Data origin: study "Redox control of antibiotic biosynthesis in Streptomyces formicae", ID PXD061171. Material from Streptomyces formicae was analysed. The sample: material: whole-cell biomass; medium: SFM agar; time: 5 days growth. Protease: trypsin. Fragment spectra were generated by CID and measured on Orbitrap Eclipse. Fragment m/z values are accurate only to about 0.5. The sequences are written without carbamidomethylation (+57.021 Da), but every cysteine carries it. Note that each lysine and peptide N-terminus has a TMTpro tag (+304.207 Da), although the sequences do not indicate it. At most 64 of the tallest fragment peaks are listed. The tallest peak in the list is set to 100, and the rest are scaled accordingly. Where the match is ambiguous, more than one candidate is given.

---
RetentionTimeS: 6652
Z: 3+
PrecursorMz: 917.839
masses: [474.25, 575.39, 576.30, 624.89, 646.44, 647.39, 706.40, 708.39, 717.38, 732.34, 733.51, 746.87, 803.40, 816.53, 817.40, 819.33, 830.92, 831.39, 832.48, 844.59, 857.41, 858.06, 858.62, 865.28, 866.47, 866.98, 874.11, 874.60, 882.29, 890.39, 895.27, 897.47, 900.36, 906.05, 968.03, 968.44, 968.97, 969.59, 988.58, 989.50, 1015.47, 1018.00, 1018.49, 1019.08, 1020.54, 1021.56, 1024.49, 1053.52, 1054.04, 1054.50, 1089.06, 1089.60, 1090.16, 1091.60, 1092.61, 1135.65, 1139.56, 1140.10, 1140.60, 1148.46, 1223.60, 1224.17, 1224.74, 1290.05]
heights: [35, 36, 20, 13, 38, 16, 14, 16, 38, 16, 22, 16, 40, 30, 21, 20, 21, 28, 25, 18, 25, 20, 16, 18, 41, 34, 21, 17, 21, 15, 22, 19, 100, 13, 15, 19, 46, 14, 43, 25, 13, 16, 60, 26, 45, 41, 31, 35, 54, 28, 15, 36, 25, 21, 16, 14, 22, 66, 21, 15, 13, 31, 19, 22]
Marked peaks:
* 474.25 = y3 +WLR
* 575.39 = y4 +T
* 646.44 = y5 +A
* 717.38 = y6 +A
* 816.53 = y7 +V
* 1020.54 = y9 +GF
* 1091.60 = y10 +A
* 882.29 = y18^2+
* 733.51 = b4
* 988.58 = b7 +VGV
* 831.39 = b15^2+
* 866.47 = b16^2+ +A
* 895.27 = b17^2+ +G
* 968.97 = b18^2+ +F
* 1018.49 = b19^2+ +V
* 1054.04 = b20^2+ +A
* 1089.06 = b21^2+ +A
* 1140.10 = b22^2+ +T
* 857.41 = b16-18^2+
* 1223.60 = b23-18^2+
* 647.39 = y5 13C
* 989.50 = b7 13C
* 1092.61 = y10 13C
Putative IDs:
1. SDIIVGVGGGATTDLAGFVAATWLR [90%]
Mods: only the fixed ones; Calculated mass: 2750.4928 Da; Explained intensity: 44%; Bond coverage: 10 of 24; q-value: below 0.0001; Protein: 3-dehydroquinate synthase (aroB, A0A291Q465); Species: Streptomyces formicae; Neutral mass: 2750.495 Da